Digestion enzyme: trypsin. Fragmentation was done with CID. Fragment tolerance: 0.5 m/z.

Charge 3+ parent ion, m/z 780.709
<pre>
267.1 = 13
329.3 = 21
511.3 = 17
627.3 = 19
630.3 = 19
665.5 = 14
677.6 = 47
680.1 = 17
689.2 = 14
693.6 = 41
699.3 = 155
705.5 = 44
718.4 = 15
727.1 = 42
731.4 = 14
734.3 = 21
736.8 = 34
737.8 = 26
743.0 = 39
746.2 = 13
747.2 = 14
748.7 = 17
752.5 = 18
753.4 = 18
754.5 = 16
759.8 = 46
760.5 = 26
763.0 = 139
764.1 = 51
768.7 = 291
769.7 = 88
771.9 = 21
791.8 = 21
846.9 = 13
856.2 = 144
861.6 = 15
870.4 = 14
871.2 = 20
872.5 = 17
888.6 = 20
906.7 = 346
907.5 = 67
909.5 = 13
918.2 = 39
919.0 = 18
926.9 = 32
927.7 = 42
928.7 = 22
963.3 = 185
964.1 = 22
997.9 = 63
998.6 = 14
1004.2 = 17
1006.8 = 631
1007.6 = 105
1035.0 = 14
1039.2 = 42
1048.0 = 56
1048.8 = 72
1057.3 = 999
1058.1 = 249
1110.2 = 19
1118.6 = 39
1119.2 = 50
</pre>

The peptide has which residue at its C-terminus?
Arginine, i.e. R.

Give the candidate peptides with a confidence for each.
#1 NLTSLTEEVTTSSVSEDDRTR (prob. 99%)

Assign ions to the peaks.
329.3 → b3
677.6 → y12^2
727.1 → y13^2
856.2 → y15^2
906.7 → y16^2
963.3 → y17^2
1006.8 → y18^2
1048.0 → y19-H2O^2
1057.3 → y19^2

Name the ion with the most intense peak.
m/z 1057.3 represents y19^2, namely the last 19 residues (TSLTEEVTTSSVSEDDRTR), charge 2+.